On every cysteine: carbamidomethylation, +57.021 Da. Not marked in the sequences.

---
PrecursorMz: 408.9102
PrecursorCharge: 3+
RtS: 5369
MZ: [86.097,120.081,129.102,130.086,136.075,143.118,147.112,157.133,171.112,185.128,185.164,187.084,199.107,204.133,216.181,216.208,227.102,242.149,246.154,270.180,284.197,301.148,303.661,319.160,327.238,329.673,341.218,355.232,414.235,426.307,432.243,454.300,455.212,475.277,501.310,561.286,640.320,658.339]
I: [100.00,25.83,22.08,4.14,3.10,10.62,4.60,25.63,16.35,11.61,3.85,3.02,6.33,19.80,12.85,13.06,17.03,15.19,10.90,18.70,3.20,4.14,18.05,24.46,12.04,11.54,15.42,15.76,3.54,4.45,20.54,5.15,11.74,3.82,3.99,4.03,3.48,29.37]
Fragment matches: L/I immonium 86.10; y6 658.34; a2 157.13; y3 319.16; y1-H2O 129.10; y4 432.24; y2 204.13; int. GLV 270.18; int. PE 227.10; int. IG 171.11; b4 355.23; b3 242.15; a4 327.24; int. PELN[Deamidated] 455.21; b2 185.13; y6^2+ 329.67; int. IG-CO 143.12; int. PE-CO 199.11; b5 454.30; y1 147.11; a5 426.31; y1-NH3 130.09; y3-H2O 301.15; y5 561.29; y4-H2O 414.24; y6-H2O 640.32; int. IGL 284.20
Peptide: AIGLVIPELN[Deamidated]GK [almost certain]
Elemental formula: C56H97N13O17; Mass error: -3.1 ppm; Intensity explained: 79%; Bonds covered: 10 of 11; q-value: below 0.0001; Protein: Glyceraldehyde-3-phosphate dehydrogenase (gapC, Q8DVV3); Taxon: Streptococcus mutans; Measured neutral mass: 1223.709 Da; Order not fixed by the main ion series: A1-I2

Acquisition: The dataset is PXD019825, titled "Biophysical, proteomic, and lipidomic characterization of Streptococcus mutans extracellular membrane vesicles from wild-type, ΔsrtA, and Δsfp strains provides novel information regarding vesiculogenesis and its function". Source species: Streptococcus mutans serotype C. The sample: material: cytoplasmic membrane; medium: Terleckyj defined medium; genotype: wild type. Digestion protease: trypsin. The peptides were measured on Q Exactive HF.